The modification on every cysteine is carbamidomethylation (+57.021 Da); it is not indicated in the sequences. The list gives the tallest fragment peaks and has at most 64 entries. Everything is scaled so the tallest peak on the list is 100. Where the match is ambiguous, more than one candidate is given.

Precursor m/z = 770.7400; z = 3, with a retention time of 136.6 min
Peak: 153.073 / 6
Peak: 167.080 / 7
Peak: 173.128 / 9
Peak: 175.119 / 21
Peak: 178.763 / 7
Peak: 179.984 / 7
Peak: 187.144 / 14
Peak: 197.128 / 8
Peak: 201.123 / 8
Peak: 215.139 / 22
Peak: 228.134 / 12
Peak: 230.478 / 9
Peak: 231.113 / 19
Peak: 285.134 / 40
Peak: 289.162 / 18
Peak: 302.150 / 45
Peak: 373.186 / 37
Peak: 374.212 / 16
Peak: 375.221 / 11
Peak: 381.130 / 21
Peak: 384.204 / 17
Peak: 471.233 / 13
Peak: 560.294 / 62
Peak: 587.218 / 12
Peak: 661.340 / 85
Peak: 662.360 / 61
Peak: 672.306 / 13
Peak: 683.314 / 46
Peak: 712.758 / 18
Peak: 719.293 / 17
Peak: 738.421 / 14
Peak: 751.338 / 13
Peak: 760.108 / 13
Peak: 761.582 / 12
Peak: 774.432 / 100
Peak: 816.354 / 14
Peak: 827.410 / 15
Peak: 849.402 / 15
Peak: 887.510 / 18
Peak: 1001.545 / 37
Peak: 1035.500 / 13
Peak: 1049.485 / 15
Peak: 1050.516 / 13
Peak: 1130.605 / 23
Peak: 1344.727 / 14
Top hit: FHVSPDPSVTLENLLTWQAR [0.90]
Formula: C105H160N28O31
Error: +7.7 ppm
Protein match: Disintegrin and metalloproteinase domain-containing protein 8 (ADAM8, P78325)
Residues: 258-277
Organism: Homo sapiens
Measured neutral mass: 2309.198 Da
Interpreted peaks: internal VT-CO 173.128; y1 175.119; internal TL-CO 187.144; internal TL-H2O 197.128; internal VT 201.123; internal TL 215.139; internal NL 228.134; b2 285.134; y3 374.212; b3 384.204; b4 471.233; y4 560.294; y5 661.340; b6 683.314; y6 774.432; b8-H2O 849.402; y7 887.510; y8 1001.545; b10-H2O 1049.485; y9 1130.605; y11 1344.727

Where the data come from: The sample was taken from Homo sapiens. Conditions of this sample: material: monocyte culture supernatant (secretome); method: SDS-PAGE in-gel digest, nanoLC-MS/MS Q Exactive HCD, label-free. Digestion was done with trypsin. The spectra were recorded with HCD fragmentation.